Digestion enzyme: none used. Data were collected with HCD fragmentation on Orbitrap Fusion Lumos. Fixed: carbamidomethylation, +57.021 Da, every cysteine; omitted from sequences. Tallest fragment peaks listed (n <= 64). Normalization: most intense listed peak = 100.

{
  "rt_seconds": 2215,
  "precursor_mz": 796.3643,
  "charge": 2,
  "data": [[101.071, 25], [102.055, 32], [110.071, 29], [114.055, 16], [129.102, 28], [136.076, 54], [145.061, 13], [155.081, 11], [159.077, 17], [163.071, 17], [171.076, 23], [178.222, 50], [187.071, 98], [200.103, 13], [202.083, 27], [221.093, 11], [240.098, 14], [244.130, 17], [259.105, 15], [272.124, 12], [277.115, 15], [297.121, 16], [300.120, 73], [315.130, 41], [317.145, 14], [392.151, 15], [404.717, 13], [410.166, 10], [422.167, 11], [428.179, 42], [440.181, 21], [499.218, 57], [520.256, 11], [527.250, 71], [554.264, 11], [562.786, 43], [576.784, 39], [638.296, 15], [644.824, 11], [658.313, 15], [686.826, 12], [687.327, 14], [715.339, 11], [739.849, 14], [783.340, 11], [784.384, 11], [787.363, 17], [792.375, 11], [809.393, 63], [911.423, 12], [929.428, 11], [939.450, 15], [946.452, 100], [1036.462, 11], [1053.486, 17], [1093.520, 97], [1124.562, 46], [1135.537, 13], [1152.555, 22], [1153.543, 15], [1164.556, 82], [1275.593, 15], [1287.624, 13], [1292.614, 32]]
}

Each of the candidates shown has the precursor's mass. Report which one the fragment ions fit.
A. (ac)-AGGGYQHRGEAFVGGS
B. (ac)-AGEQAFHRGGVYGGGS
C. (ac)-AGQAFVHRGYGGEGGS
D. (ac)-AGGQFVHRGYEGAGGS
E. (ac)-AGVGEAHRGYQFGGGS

Best fit: B
Matched b and y ions by option: 6 for A, 23 for B, 6 for C, 6 for D and 9 for E.

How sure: secure
Peak labels: 163.071: y2, 277.115: y4, 440.181: y5, 809.393: y9, 946.452: y10, 1093.520: y11, 1164.556: y12, 1292.614: y13, 739.849: y15++, 114.055: b1, 171.076: b2, 300.120: b3, 428.179: b4, 499.218: b5, 783.340: b7, 939.450: b8, 1053.486: b10, 527.250: b10++, 1152.555: b11, 576.784: b11++, 658.313: b12++, 686.826: b13++, 715.339: b14++, 145.061: y2-H2O, 202.083: y3-H2O, 259.105: y4-H2O, 422.167: y5-H2O, 792.375: y9-NH3, 929.428: y10-NH3, 1275.593: y13-NH3, 638.296: y13-NH3++, 410.166: b4-H2O, 1036.462: b10-NH3, 1135.537: b11-NH3, 272.124: a3, 1124.562: a11, 787.363: parent-H2O++, 159.077: int. GE-CO, 187.071: int. GE, 200.103: int. QA, 221.093: int. YG, 297.121: int. GEQ-H2O, 315.130: int. GEQ, 101.071: immonium Q, 102.055: immonium E, 110.071: immonium H, 136.076: immonium Y, 687.327: b13++ 13C